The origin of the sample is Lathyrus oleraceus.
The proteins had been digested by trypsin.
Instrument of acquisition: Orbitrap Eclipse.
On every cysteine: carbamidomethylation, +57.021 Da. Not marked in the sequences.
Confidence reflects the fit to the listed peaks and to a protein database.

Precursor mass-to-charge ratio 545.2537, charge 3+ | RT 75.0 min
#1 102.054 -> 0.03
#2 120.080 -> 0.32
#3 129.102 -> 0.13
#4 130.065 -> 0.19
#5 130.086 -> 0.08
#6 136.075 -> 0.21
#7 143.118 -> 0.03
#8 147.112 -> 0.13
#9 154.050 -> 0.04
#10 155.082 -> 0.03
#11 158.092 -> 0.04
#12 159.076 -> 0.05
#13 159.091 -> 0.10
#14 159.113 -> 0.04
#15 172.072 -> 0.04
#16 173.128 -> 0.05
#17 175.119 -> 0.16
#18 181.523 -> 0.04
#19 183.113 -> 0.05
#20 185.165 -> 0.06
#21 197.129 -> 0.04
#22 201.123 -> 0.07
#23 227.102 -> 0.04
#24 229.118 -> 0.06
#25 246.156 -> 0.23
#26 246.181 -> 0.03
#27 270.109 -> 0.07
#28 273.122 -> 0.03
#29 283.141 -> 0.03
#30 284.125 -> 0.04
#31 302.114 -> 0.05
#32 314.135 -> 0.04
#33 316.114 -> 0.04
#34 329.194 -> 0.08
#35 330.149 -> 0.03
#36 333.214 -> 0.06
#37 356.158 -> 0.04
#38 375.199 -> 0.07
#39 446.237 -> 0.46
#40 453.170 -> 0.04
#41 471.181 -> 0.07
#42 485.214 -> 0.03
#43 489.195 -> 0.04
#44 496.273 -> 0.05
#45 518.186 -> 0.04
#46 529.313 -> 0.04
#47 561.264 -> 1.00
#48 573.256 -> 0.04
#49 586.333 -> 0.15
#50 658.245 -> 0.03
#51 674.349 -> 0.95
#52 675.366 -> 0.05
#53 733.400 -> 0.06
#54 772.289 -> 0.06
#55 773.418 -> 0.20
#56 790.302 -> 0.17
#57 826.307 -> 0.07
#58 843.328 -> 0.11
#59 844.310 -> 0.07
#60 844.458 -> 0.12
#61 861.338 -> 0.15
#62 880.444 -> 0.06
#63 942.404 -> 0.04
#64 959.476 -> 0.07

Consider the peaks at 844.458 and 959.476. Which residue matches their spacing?
The match is aspartate (D): gap 115.018, residue mass 115.027.

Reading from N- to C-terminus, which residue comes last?
R, that is, arginine.

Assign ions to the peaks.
{"561.26": "y5+", "674.35": "y6+", "446.24": "y4+", "246.16": "y2+", "773.42": "y7+", "790.30": "b7+", "175.12": "y1+", "861.34": "b8+", "844.46": "y8+", "843.33": "b8-H2O+", "159.09": "immonium W", "959.48": "y9+", "201.12": "internal ID-CO", "471.18": "b5-H2O+", "844.31": "b8-NH3+", "375.20": "y3+", "772.29": "b7-H2O+", "229.12": "internal ID", "159.08": "internal GT", "302.11": "internal DW", "316.11": "internal DAE", "489.20": "b5+", "356.16": "b4-H2O+", "172.07": "b2+", "518.19": "internal TDWD", "158.09": "y1-NH3+", "942.40": "b9-H2O+", "273.12": "b3+", "658.25": "b6-NH3+", "102.05": "immonium E"}

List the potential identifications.
NGTTDWDAVIDAEAR (prob. 0.99)

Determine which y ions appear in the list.
y1, y2, y3, y4, y5, y6, y7, y8 and y9.

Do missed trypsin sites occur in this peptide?
Missed cleavages: none.

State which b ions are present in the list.
b2, b3, b5, b7 and b8.

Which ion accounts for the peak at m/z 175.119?
The signal at m/z 175.119 is annotated y1+: the last residue (R), charge 1+.